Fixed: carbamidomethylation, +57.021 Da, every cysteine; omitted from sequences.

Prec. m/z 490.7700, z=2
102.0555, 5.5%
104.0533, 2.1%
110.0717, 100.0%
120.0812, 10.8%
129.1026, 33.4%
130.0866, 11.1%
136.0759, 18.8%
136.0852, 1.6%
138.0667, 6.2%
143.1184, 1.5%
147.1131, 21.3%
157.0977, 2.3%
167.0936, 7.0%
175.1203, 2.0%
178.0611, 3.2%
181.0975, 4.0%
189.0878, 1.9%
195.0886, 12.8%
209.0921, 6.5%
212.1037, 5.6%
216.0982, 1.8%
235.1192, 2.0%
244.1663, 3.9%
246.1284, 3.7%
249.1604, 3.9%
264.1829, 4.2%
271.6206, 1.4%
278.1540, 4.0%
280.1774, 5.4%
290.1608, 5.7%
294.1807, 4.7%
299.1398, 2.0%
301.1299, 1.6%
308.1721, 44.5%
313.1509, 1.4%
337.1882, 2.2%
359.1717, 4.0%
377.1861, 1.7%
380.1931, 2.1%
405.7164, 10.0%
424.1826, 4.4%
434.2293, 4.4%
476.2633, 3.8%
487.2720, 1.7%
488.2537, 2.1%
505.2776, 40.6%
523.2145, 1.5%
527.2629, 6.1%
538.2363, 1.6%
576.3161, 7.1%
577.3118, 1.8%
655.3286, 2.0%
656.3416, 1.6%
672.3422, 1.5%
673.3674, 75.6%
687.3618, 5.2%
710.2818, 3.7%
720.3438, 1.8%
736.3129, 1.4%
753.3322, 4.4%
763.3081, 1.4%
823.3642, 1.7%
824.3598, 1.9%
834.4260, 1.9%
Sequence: IGHPAPNFK
Confidence in the match: probable, 90%
Alternatives: -
PTMs: none
Theoretical neutral mass: 979.5240 Da
Precursor mass error: +1.5 ppm
Share of listed intensity explained: 80%
Observed mass: 979.525 Da
Residues whose order the peaks leave open: P6-N7
Fragment ions: 147.1131 [y1], 294.1807 [y2], 505.2776 [y4], 576.3161 [y5], 673.3674 [y6], 337.1882 [y6^2+], 405.7164 [y7^2+], 434.2293 [y8^2+], 308.1721 [b3], 476.2633 [b5], 687.3618 [b7], 834.4260 [b8], 129.1026 [y1-H2O], 130.0866 [y1-NH3], 488.2537 [y4-NH3], 656.3416 [y6-NH3], 290.1608 [b3-H2O], 278.1540 [b6-H2O^2+], 143.1184 [a2], 280.1774 [a3], 167.0936 [int(GH-CO)], 195.0886 [int(GH)], 212.1037 [int(PN)], 235.1192 [int(HP)], 359.1717 [int(PNF)], 380.1931 [int(PAPN)], 527.2629 [int(PAPNF)], 110.0717 [immonium H], 120.0812 [immonium F]

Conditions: The sample was prepared from Homo sapiens. Digest: trypsin. Fragmented by HCD.